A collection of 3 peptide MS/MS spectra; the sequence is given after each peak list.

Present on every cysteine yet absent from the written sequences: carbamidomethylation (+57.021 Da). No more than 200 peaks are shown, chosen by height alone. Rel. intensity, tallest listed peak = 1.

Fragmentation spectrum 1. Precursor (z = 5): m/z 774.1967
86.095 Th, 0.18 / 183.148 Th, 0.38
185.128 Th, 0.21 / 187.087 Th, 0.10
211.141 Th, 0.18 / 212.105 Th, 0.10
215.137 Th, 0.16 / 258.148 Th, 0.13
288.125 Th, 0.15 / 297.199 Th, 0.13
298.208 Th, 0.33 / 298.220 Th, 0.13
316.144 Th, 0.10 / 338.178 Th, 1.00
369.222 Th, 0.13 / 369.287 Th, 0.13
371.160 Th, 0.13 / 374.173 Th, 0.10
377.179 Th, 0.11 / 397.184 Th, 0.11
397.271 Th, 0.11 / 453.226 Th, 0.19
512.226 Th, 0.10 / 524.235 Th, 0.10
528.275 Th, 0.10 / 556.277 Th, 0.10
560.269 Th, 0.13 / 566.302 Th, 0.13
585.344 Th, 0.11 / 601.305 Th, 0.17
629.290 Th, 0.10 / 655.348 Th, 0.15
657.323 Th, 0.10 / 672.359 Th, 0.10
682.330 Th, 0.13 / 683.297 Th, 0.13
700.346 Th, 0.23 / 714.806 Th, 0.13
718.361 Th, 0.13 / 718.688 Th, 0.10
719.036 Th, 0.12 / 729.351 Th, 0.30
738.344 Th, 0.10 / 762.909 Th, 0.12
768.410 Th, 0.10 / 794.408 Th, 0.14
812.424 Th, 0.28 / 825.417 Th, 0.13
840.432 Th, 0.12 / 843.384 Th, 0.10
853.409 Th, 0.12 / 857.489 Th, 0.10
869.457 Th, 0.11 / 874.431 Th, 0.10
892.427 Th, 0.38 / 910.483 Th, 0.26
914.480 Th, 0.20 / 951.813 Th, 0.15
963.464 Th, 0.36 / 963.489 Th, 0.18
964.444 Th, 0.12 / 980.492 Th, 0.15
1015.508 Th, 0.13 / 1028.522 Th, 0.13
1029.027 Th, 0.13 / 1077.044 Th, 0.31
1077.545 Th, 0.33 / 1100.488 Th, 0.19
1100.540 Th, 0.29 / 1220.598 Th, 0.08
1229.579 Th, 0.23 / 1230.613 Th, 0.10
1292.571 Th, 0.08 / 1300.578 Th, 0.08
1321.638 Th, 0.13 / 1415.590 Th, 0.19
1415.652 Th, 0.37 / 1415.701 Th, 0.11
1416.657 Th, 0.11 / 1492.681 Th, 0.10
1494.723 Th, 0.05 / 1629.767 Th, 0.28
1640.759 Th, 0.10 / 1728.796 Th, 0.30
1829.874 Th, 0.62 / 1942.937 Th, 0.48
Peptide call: LAIVSTSNAGTPLTTDATPLLTVDVWEHAYYIDYR
Posterior probability: 0.99
Matched intensity: 48%; Cleavages seen: 20 of 34; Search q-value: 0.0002; Protein: Superoxide dismutase [Fe] (sodB, P0AGD5); Protein positions: 134-168
Identified fragments: 86.10 -> immonium L/I; 185.13 -> b(2); 298.21 -> b(3); 338.18 -> y(2); 566.30 -> y(4); 718.36 -> y(17)+++; 729.35 -> y(5); 768.41 -> b(8)-H2O; 840.43 -> b(9)-NH3; 857.49 -> b(9); 892.43 -> y(6); 914.48 -> b(10); 963.46 -> y(7); 1028.52 -> y(16)++; 1029.03 -> y(16)++ M+1; 1077.04 -> y(17)++; 1077.55 -> y(17)++ M+1; 1100.54 -> y(8); 1220.60 -> y(20)++; 1229.58 -> y(9); 1321.64 -> y(22)++; 1415.65 -> y(10); 1416.66 -> y(10) M+1; 1629.77 -> y(12); 1728.80 -> y(13); 1829.87 -> y(14); 1942.94 -> y(15)

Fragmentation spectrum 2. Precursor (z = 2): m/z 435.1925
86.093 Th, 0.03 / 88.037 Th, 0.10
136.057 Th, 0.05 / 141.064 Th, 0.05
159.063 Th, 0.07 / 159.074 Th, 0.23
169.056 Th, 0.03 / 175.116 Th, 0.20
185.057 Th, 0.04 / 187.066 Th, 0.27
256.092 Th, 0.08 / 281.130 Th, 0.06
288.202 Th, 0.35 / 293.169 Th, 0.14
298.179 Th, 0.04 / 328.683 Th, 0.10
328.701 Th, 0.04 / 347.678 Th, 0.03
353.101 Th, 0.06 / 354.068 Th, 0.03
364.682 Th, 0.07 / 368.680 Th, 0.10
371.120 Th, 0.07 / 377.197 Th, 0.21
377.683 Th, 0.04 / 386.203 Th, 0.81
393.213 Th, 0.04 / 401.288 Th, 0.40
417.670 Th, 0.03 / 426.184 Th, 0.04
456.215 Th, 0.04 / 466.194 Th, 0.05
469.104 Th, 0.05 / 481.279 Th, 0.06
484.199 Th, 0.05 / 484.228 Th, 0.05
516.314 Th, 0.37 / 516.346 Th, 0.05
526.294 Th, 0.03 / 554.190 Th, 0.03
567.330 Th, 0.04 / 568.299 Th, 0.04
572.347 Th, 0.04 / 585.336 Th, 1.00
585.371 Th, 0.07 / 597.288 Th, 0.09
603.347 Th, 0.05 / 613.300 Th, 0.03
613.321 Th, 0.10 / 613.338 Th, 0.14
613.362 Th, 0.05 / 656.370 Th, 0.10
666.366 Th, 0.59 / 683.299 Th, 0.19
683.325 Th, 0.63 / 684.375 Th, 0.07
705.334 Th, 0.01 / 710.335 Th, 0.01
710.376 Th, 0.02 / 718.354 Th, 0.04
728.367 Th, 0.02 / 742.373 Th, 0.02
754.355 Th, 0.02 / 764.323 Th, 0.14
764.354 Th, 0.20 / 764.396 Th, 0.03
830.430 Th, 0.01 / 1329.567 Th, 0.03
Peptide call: DAS(+79.97)DLLR
Posterior probability: 0.99
Matched intensity: 57%; Cleavages seen: 6 of 6; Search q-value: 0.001; Protein: Alkyl hydroperoxide reductase C (ahpC, P0AE10); Protein positions: 144-150
Identified fragments: 159.07 -> a(2); 175.12 -> y(1); 256.09 -> b(3)-H3PO4; 288.20 -> y(2); 293.17 -> y(5)-H3PO4++; 354.07 -> b(3); 368.68 -> y(6)-H2O++; 371.12 -> b(4)-H3PO4; 377.68 -> y(6)++; 386.20 -> precursor-H3PO4++; 401.29 -> y(3); 426.18 -> precursor-H2O++; 469.10 -> b(4); 484.20 -> b(5)-H3PO4; 516.31 -> y(4); 585.34 -> y(5)-H3PO4; 597.29 -> b(6)-H3PO4; 656.37 -> y(6)-H3PO4; 683.33 -> y(5); 754.36 -> y(6)

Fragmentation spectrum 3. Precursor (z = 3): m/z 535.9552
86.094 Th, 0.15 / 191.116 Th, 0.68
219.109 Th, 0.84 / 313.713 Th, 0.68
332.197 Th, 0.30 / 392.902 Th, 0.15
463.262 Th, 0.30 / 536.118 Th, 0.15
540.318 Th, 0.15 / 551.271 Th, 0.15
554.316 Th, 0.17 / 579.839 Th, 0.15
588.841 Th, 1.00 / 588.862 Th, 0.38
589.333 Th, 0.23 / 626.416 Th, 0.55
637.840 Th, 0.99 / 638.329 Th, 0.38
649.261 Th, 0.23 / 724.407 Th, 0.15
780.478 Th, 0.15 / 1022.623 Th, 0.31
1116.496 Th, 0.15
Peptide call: AFLPGS(+79.97)LVDVRPVR
Posterior probability: 0.90
Matched intensity: 72%; Cleavages seen: 3 of 13; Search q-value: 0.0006; Protein: Small ribosomal subunit protein bS1 (rpsA, P0AG69); Protein positions: 129-142
Identified fragments: 86.09 -> immonium L/I; 191.12 -> a(2); 219.11 -> b(2); 313.71 -> y(5)++; 332.20 -> b(3); 540.32 -> y(10)-H3PO4++; 588.84 -> y(11)-H3PO4++; 626.42 -> y(5); 637.84 -> y(11)++; 649.26 -> int(PGS(+79.97)LVD); 724.41 -> y(6)-NH3; 1022.62 -> y(9)-H3PO4

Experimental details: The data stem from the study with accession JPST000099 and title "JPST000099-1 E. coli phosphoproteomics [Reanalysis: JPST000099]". Origin (species): Escherichia coli. Bacterial proteins digested, phosphopeptides enriched with an optimised protocol, analysed by LC-MS/MS on a TripleTOF 5600. Enzyme: trypsin. The instrument was TripleTOF 5600.